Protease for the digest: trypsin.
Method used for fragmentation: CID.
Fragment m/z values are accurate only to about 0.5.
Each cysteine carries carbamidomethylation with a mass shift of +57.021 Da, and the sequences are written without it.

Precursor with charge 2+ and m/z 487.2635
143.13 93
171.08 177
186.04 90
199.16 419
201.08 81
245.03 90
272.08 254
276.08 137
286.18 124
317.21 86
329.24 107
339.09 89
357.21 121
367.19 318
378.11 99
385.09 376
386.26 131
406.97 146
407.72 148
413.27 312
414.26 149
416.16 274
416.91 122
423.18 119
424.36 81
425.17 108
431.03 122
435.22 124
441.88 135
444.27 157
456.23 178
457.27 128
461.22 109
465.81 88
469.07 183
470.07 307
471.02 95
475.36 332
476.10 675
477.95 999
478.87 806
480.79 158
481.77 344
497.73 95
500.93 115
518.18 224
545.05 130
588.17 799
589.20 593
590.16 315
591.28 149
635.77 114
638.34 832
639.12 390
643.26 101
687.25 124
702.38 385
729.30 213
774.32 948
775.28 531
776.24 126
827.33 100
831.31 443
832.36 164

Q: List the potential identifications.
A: AAELAEIEK
Match probability: 99%
Could also be: n/a

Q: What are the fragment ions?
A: b2 (143.13), b3 (272.08), y2 (276.08), b4 (385.09), b4 iso1 (386.26), y7^2 (416.16), b5 (456.23), precursor-H2O^2 (477.95), y4 (518.18), y5 (589.20), y6 (702.38), b8 (827.33), y7 (831.31), y7 iso1 (832.36)